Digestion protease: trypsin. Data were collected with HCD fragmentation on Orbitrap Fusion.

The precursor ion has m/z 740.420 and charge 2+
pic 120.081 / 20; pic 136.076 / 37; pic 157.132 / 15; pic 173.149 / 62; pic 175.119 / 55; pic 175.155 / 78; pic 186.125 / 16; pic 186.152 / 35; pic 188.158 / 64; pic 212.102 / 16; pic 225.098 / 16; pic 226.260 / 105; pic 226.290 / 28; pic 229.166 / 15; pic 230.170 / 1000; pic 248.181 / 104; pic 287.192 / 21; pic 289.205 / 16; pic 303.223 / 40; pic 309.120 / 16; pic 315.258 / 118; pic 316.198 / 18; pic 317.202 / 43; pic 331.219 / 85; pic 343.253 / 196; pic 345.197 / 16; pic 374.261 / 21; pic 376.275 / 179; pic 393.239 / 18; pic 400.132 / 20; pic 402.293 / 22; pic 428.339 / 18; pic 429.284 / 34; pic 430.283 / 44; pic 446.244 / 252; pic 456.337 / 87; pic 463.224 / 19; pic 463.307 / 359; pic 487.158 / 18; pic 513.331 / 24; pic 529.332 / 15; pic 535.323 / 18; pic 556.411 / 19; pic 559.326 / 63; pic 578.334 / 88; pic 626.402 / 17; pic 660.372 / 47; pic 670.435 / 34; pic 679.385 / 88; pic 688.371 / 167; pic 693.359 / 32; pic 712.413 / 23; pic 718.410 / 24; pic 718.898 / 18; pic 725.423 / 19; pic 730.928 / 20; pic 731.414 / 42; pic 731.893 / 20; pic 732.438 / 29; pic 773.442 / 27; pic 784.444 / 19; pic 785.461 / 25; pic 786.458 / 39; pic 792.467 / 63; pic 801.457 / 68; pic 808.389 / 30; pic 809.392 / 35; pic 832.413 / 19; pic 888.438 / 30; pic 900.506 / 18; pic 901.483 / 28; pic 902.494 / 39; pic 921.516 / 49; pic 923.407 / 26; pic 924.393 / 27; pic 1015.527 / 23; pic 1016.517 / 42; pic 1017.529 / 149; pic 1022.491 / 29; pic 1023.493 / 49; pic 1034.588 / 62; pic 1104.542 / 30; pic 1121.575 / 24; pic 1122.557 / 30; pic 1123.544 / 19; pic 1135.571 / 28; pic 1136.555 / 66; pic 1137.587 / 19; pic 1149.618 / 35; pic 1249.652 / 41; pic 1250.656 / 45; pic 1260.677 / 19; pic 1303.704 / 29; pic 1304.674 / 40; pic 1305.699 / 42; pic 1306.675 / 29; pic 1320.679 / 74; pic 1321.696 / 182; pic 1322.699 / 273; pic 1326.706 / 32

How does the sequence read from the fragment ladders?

Precursor: m/z 740.420; charge: 2+; neutral mass: 1478.825 Da.

y ladder from the C-terminus, baseline water + proton = 19.018:
y1 376.275: +357.257 = K(+229.16)
y2 463.307: +87.032 = S
y3 578.334: +115.027 = D
y4 679.385: +101.051 = T
y5 792.467: +113.082 = L/I
y6 921.516: +129.049 = E
y7 1034.588: +113.072 = L/I
y8 1149.618: +115.030 = D
Mass difference, last y ion to MH+: 330.21 = T with the terminal +229.16

b series, N-terminal end first, starting from the mass of a proton (1.007):
b1 331.219: +330.212 = T with the terminal +229.16
b2 446.244: +115.025 = D
b3 559.326: +113.082 = L/I
b4 688.371: +129.045 = E
b5 801.457: +113.086 = L/I
b6 902.494: +101.037 = T
b7 1017.529: +115.035 = D
From the last b ion to the whole peptide (MH+, less water): 444.29 = maybe K(+229.16) + S; order not shown

Match: [TMT6plex]-TDLEITDSK[TMT6plex], calculated mass 1478.823 Da. The steps do not tell L from I, so the letters chosen there are not shown by the ladders.

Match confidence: 0.99
Interpreted peaks: 376.275 [y_1], 463.307 [y_2], 578.334 [y_3], 679.385 [y_4], 792.467 [y_5], 921.516 [y_6], 1034.588 [y_7], 1149.618 [y_8], 331.219 [b_1], 446.244 [b_2], 559.326 [b_3], 688.371 [b_4], 801.457 [b_5], 902.494 [b_6], 1017.529 [b_7], 303.223 [a_1], 660.372 [a_4], 731.414 [prec-H2O++], 230.170 [tag ion]